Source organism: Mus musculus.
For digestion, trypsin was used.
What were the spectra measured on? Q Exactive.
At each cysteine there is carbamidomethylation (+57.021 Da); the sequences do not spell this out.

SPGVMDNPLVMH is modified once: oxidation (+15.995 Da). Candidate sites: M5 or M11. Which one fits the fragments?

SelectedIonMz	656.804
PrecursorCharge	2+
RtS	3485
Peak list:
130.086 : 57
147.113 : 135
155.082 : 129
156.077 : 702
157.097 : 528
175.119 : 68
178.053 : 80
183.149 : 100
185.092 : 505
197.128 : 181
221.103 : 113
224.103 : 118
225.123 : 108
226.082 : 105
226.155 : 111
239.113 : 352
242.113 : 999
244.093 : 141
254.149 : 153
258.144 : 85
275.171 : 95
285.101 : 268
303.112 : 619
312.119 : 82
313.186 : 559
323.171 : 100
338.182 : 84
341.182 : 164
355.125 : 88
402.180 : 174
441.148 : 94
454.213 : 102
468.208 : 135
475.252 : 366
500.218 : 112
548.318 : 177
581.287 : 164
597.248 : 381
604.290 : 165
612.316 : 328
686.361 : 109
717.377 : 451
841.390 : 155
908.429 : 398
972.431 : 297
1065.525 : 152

M11 accounts for y2 at 303.112, y3 at 402.180 and y5 at 612.316, which M5 cannot do. The site turns out to be M11: SPGVMDNPLVM[+15.9949]H.

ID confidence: 99%
Identified fragments: 242.113 b3, 156.077 y1, 303.112 y2, 313.186 a4, 157.097 a2, 185.092 b2, 908.429 y8-CH4SO, 239.113 y2-CH4SO, 612.316 y5, 972.431 y8, 285.101 y2-H2O, 548.318 y5-CH4SO, 402.180 y3, 341.182 b4, 841.390 y7, 254.149 int PGV, 155.082 int PG, 224.103 b3-H2O, 500.218 int PGVMD, 454.213 b5-H2O, 323.171 b4-H2O, 338.182 y3-CH4SO